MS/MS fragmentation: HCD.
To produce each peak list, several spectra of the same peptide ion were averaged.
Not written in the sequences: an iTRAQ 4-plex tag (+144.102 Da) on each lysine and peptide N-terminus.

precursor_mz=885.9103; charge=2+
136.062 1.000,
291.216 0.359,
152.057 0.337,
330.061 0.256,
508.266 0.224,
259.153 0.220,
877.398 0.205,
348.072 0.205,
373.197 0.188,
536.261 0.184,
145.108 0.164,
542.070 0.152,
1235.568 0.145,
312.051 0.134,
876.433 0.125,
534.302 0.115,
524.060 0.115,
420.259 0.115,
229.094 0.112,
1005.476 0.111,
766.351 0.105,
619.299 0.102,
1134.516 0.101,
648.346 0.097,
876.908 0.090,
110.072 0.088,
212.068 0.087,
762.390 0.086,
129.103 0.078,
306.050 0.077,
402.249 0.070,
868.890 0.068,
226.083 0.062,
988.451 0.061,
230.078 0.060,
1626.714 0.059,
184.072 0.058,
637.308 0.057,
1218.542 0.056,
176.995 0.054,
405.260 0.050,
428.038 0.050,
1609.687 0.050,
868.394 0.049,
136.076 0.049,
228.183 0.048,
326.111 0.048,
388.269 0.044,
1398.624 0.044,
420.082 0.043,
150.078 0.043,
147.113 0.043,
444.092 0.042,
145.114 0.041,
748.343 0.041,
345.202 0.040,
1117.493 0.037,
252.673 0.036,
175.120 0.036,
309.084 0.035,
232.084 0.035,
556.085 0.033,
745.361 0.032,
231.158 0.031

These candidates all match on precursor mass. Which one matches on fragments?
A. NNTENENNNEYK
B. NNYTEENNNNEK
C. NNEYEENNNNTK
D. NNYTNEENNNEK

NNYTEENNNNEK, labeled B. Matching b and y ions: 4 for A, 15 for B, 4 for C and 12 for D.

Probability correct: 99%
Peak identities:
y1: 291.22
y2: 420.26
y3: 534.30
y4: 648.35
y5: 762.39
y6: 876.43
y7: 1005.48
y8: 1134.52
y9: 1235.57
y10: 1398.62
b1: 259.15
b2: 373.20
b3: 536.26
b4: 637.31
b5: 766.35
y2-H2O: 402.25
y5-NH3: 745.36
y7-NH3: 988.45
y8-NH3: 1117.49
y9-NH3: 1218.54
b4-H2O: 619.30
b5-H2O: 748.34
a1: 231.16
a2: 345.20
a3: 508.27
precursor-H2O++: 876.91
precursor-NH3++: 877.40
NN internal: 229.09
immonium Y: 136.08
tag ion: 145.11